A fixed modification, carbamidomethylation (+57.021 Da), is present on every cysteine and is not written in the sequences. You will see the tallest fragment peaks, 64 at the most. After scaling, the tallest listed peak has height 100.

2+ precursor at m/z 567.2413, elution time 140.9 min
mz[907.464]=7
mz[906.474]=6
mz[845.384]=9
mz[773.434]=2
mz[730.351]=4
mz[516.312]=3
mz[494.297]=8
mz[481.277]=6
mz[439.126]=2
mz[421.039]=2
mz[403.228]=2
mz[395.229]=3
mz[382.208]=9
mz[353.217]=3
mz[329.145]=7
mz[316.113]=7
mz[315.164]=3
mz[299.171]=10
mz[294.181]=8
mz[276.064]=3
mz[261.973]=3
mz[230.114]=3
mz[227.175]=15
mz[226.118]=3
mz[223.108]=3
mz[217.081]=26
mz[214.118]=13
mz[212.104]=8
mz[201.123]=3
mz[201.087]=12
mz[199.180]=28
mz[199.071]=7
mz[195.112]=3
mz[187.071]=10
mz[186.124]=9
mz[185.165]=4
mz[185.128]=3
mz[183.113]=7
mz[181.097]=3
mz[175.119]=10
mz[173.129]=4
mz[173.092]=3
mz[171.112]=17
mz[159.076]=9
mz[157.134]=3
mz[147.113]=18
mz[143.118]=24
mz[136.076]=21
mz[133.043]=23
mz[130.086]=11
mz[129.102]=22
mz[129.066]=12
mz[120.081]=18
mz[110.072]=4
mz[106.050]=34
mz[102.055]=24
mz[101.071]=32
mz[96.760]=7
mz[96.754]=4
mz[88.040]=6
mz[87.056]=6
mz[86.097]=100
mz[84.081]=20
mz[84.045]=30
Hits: {"AGCDYCLFK": "very high"}
Modifications: only the fixed ones
Calculated mass: 1132.4682 Da
Precursor error: -0.1 ppm
Share of listed intensity explained: 42%
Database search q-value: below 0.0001
From protein: EIF-4F 25 kDa subunit (TRIADDRAFT_28470, B3S4N9)
Protein positions: 52-60
Neutral mass: 1132.468 Da
Interpreted peaks: 84.081 Imm-K-NH3 | 86.097 Imm-L/I | 88.040 Imm-D | 101.071 a(2)+ | 120.081 Imm-F | 129.066 b(2)+ | 129.102 y(1)-H2O+ | 130.086 y(1)-NH3+ | 133.043 Imm-C(cam) | 136.076 Imm-Y | 147.113 y(1)+ | 294.181 y(2)+ | 439.126 int CDY | 845.384 y(6)+

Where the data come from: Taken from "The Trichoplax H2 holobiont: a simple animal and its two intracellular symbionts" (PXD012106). The sample analysed here came from Trichoplax sp. H2. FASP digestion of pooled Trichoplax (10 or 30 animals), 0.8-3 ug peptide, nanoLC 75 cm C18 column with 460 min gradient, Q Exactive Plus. Recorded for this sample: material: whole animals. Protein cleavage by trypsin. Fragmentation method: HCD.